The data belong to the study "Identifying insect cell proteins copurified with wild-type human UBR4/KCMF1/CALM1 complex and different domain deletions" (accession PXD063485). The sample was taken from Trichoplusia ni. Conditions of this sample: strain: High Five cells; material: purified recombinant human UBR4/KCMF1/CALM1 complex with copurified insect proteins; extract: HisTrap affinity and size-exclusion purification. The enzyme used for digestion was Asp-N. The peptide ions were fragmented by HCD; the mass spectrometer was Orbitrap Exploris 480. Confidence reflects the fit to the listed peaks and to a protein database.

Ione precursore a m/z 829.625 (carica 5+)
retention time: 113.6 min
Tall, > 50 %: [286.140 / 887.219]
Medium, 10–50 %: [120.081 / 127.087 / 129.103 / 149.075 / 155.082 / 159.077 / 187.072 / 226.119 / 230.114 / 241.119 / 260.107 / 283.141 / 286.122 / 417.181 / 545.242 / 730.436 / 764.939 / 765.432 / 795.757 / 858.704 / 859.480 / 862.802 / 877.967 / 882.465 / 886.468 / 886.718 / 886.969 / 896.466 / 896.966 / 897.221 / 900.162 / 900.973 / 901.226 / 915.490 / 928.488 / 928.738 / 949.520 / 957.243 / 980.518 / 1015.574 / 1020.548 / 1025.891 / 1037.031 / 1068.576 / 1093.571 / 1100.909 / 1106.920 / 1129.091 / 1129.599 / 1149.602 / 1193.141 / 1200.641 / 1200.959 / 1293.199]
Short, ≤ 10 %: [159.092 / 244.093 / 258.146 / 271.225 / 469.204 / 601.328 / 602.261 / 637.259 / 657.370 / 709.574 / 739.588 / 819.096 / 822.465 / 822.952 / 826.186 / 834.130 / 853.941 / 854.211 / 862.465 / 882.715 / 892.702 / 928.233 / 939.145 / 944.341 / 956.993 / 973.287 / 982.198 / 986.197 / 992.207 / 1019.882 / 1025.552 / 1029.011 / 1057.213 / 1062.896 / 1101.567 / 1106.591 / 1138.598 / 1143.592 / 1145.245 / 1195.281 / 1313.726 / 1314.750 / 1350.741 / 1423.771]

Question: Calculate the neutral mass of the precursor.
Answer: Using (m/z − 1.00728) × 5, the mass is 4143.089 Da.

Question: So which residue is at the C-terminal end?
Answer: It is leucine or isoleucine (L/I).

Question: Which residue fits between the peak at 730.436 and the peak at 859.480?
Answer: Here the gap is 129.044, a match for glutamate (E) with its residue mass of 129.043.

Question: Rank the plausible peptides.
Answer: DAVMQGPQNETQFLSIKALNEWDSKLANGVEWRQKL
Confidence in the match: 99%

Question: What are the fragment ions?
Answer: 120.081 immonium F, 159.077 a2, 159.092 immonium W, 187.072 b2, 258.146 a3, 283.141 QGP internal, 286.140 b3, 417.181 b4, 469.204 PQNE internal, 545.242 b5, 602.261 b6, 657.370 y11^2+, 730.436 y5, 764.939 y13^2+, 795.757 y20^3+, 859.480 y6, 862.465 y22^3+, 900.162 y23^3+, 915.490 y15^2+, 1015.574 y8, 1025.552 y26^3+, 1037.031 y17^2+, 1068.576 y27^3+, 1106.591 y28^3+, 1129.091 y19^2+, 1129.599 y9, 1193.141 y20^2+, 1200.641 y10, 1293.199 y22^2+, 1313.726 y11